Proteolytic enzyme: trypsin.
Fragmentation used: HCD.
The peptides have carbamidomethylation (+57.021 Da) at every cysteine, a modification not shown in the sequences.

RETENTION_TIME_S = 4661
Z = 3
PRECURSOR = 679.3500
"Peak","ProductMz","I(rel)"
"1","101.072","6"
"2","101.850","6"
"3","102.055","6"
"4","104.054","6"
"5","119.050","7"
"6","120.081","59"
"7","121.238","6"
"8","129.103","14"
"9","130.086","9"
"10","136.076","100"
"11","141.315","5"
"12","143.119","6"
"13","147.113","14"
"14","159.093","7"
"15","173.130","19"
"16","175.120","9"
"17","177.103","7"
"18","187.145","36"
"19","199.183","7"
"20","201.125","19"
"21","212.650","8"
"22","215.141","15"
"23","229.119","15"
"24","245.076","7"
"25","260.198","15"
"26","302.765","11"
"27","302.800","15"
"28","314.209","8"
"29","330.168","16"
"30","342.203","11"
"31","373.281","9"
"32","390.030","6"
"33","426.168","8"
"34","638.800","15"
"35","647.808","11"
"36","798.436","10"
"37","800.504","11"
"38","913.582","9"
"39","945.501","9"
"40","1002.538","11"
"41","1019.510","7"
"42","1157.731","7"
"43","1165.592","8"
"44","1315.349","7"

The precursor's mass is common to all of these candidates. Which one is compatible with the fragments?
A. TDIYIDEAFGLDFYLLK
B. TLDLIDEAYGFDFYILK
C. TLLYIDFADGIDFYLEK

Answer: B
The counts of b and y ions that match are 6 for A, 10 for B and 2 for C.

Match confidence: 99%
Ions assigned: 102.055 E immonium; 120.081 F immonium; 129.103 y(1)-H2O; 130.086 y(1)-NH3; 136.076 Y immonium; 147.113 y(1); 187.145 y(3)++; 201.125 internal LD-CO; 215.141 b(2); 229.119 internal LD; 245.076 internal DE; 260.198 y(2); 330.168 b(3); 342.203 internal LDL; 373.281 y(3); 426.168 internal DFY; 798.436 y(6); 945.501 y(7); 1002.538 y(8); 1165.592 y(9)